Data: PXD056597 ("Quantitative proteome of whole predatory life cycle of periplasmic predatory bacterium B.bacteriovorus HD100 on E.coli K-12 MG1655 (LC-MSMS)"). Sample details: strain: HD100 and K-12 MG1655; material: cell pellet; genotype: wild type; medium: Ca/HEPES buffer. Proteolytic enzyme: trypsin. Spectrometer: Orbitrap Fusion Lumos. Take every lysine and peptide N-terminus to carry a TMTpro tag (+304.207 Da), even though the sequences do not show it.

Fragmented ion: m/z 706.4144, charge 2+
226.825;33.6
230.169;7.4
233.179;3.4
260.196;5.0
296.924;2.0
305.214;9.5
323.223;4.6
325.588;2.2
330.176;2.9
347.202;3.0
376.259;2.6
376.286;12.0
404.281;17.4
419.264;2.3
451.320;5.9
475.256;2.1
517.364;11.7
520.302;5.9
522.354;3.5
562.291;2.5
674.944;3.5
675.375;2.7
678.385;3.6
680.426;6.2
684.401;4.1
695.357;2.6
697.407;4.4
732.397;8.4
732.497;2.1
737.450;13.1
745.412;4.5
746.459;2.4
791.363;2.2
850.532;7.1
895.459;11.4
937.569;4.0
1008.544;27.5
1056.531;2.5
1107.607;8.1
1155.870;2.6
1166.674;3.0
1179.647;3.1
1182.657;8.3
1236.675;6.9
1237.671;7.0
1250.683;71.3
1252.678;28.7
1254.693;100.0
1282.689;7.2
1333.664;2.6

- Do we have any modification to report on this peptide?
  No, none to report.

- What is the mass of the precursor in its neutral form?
  1410.814 Da, which is the difference m/z − 1.00728 multiplied by 2.

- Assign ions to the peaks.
  347.202: y3 +TAR
475.256: y4 +Q
562.291: y5 +S
675.375: y6 +L
732.397: y7 +G
895.459: y8 +Y
1008.544: y9 +L
404.281: b1 +V
517.364: b2 +L
680.426: b3 +Y
737.450: b4 +G
850.532: b5 +L
937.569: b6 +S
1166.674: b8 +QT
330.176: y3-NH3
376.286: a1
697.407: parent-H2O++
305.214: intact tag

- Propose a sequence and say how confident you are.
  VLYGLSQTAR
Probability correct: 0.99
Lower-ranked matches: nothing close

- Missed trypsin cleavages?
  No.

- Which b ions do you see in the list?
  b1, b2, b3, b4, b5, b6 and b8.

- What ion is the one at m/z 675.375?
  Peak at m/z 675.375, assigned y6: the last 6 residues (LSQTAR), charge 1+.

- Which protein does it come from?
  DNA primase (dnaG, Q6MR58), residues 249 to 258.